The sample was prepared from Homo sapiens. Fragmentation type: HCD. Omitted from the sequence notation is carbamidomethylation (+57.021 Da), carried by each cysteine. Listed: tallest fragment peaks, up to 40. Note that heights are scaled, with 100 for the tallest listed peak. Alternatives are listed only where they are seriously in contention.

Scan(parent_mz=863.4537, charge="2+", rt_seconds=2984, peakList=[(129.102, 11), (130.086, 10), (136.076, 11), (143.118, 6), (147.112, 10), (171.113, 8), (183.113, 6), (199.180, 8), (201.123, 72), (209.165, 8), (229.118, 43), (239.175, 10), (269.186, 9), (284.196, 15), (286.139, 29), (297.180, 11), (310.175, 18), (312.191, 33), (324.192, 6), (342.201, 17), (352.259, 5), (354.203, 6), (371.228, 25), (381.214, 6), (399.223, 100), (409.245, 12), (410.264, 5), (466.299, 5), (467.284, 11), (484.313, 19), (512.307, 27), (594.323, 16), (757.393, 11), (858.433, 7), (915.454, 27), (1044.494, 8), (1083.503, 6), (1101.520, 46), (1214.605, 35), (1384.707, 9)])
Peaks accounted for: y_1 +K 147.11, y_2 +Y 310.18, y_3 +V 409.25, y_5 +GQ 594.32, y_6 +Y 757.39, y_7 +T 858.43, y_8 +G 915.45, y_9 +E 1044.49, y_10 +G 1101.52, y_11 +I 1214.61, y_13 +GI 1384.71, b_2 +DI 229.12, b_3 +I 342.20, b_4 +G 399.22, b_5 +I 512.31, y_1-H2O 129.10, y_1-NH3 130.09, y_10-H2O 1083.50, b_3-H2O 324.19, b_4-H2O 381.21, a_2 201.12, a_4 371.23, a_5 484.31, internal IG-CO 143.12, internal IG 171.11, internal IIG 284.20, Imm-Y 136.08
Candidate sequences:
  DIIGIIGEGTYGQVYK 0.99
Modifications: none
Molecular formula: C79H124N18O25
Calculated monoisotopic mass: 1724.8985 Da
Matched intensity: 80%
Bond coverage: 13 of 15
Order not shown by the fragments: D1-I2, G12-Q13